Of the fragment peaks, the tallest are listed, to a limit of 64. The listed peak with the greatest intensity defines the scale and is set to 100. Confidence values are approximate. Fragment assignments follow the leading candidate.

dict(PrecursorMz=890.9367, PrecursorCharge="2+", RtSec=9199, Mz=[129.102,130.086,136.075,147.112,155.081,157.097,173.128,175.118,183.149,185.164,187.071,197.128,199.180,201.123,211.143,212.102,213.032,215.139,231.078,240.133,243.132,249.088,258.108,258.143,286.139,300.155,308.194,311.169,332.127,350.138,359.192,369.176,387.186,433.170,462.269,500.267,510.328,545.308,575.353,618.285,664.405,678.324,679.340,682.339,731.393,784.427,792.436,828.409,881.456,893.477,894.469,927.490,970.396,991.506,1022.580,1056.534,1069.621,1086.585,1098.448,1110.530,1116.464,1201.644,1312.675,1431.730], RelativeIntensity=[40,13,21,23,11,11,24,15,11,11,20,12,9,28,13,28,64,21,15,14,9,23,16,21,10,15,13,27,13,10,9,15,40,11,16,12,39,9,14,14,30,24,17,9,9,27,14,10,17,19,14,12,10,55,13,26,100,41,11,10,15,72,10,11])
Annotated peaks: 1201.644 y10+ | 991.506 y8+ | 1086.585 y9-H2O+ | 129.102 y1-H2O+ | 387.186 b4-CH4SO+ | 147.112 y1+ | 258.143 y2-NH3+ | 136.075 Imm-Y | 332.127 b3-H2O+ | 130.086 y1-NH3+ | 308.194 int(PLP) | 1431.730 y12+ | 433.170 b4-H2O+ | 1312.675 y11-H2O+ | 286.139 b3-CH4SO+ | 350.138 b3+ | 731.393 y6+
Candidate: TTM[Oxidation]TEPLPYIEDVQK (0.90)
Mods: oxidation on M3
Molecular formula: C78H125N17O28S
Share of listed intensity explained: 31%
Bond coverage: 5 of 14
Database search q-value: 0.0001
Taxon: Danio rerio
Precursor neutral mass: 1779.859 Da
Order not fixed by the main ion series: T1-M3, T4-E5, P6-L7, P8-Y9, I10-Q14

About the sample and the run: The sample was sourced from Danio rerio. The peptides result from digestion with trypsin. The instrument in this experiment was Q Exactive.